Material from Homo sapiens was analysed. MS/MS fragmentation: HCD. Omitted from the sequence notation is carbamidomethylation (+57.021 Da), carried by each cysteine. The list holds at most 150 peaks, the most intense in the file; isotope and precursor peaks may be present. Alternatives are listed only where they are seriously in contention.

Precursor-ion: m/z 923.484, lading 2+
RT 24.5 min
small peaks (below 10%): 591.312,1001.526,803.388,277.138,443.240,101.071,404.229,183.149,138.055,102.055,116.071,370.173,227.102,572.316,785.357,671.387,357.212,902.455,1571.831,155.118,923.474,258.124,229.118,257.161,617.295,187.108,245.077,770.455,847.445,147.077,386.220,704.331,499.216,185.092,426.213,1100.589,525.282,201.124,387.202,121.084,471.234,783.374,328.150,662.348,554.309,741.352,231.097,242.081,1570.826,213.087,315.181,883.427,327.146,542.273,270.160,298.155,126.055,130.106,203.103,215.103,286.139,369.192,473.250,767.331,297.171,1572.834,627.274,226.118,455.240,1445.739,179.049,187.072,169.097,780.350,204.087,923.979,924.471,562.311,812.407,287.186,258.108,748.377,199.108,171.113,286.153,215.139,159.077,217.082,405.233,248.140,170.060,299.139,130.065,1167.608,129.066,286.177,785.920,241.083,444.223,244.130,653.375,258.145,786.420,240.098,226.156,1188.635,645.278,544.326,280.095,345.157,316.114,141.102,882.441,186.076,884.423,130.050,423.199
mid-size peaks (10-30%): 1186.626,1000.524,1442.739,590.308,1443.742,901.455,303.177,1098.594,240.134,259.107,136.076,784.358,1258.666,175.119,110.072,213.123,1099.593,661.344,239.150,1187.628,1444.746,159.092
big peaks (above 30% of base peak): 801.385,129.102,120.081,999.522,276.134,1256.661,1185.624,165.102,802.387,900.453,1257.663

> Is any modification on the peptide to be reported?
No, there is none to report.

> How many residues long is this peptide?
Length: 16 residues.

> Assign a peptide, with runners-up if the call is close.
FQKWASVVVPSGQEQR
Conf.: 99%

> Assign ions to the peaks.
101.071: imm. Q | 102.055: imm. E | 120.081: imm. F | 121.084: imm. F 13C | 159.077: internal AS | 159.092: imm. W | 169.097: internal SV-H2O | 175.119: y1 | 185.092: internal PS | 187.108: internal SV | 240.098: internal QE-H2O | 240.134: internal ASV-H2O | 248.140: a2 | 257.161: internal QK | 258.108: internal QE | 258.124: b2-H2O | 258.145: internal ASV | 259.107: b2-NH3 | 276.134: b2 | 277.138: b2 13C | 286.153: y2-NH3 | 286.177: internal SVV | 287.186: internal KW-CO | 303.177: y2 | 315.181: internal KW | 327.146: internal WAS-H2O | 345.157: internal WAS | 357.212: internal ASVV | 370.173: internal PSGQ | 386.220: b3-H2O | 387.202: b3-NH3 | 404.229: b3 | 405.233: b3 13C | 443.240: internal QKW | 444.223: internal WASV | 473.250: internal KWAS | 499.216: internal PSGQE | 542.273: y4-H2O | 562.311: a4 | 590.308: b4 | 591.312: b4 13C | 617.295: y5 | 627.274: internal PSGQEQ | 661.344: b5 | 662.348: b5 13C | 704.331: y6 | 748.377: b6 | 783.374: y7-H2O | 784.358: y7-NH3 | 785.357: y7-NH3 13C | 785.920: y14++ | 786.420: y14++ 13C | 801.385: y7 | 802.387: y7 13C | 803.388: y7 13C2 | 847.445: b7 | 882.441: y8-H2O | 883.427: y8-NH3 | 884.423: y8-NH3 13C | 900.453: y8 | 901.455: y8 13C | 902.455: y8 13C2 | 999.522: y9 | 1000.524: y9 13C | 1001.526: y9 13C2 | 1098.594: y10 | 1099.593: y10 13C | 1100.589: y10 13C2 | 1167.608: y11-H2O | 1185.624: y11 | 1186.626: y11 13C | 1187.628: y11 13C2 | 1188.635: y11 13C3 | 1256.661: y12 | 1257.663: y12 13C | 1258.666: y12 13C2 | 1442.739: y13 | 1443.742: y13 13C | 1444.746: y13 13C2 | 1445.739: y13 13C3 | 1570.826: y14 | 1571.831: y14 13C | 1572.834: y14 13C2

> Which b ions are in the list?
b2, b3, b4, b5, b6 and b7.